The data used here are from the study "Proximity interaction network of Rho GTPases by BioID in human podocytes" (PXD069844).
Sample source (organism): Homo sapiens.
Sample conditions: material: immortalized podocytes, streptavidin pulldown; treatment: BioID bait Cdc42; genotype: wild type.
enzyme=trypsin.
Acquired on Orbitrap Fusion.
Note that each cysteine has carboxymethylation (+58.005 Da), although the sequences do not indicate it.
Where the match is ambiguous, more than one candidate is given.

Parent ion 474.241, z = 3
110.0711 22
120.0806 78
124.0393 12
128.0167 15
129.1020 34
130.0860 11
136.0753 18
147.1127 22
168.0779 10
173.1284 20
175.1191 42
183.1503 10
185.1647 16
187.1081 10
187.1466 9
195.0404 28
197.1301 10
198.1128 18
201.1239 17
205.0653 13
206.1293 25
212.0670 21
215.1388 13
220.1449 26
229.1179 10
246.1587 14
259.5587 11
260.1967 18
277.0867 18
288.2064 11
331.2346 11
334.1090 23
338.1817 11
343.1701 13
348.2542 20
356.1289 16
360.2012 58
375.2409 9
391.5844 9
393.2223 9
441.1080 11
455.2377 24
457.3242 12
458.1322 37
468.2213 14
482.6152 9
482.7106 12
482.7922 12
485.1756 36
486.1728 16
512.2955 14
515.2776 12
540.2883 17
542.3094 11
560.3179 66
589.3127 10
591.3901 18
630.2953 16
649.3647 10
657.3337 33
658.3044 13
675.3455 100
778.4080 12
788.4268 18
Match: GM(ox)ELSVLDSLNAR
Est. probability: 99%
Mods: oxidation on M2 | Elemental formula: C58H101N17O22S | Calculated monoisotopic mass: 1419.7028 Da | Bond coverage: 9 of 12 | Protein: AP-3 complex subunit delta-1 (AP3D1, O14617) | Position in protein: 963-975 | Neutral mass: 1419.701 Da | Order not fixed by the main ion series: L4-V6, S9-L10
Ions assigned: 175.1191 -> y1, 205.0653 -> b2, 246.1587 -> y2, 334.1090 -> b3, 343.1701 -> y3-17, 360.2012 -> y3, 455.2377 -> y12^3, 542.3094 -> y5-18, 560.3179 -> y5, 657.3337 -> y6-18, 675.3455 -> y6, 788.4268 -> y7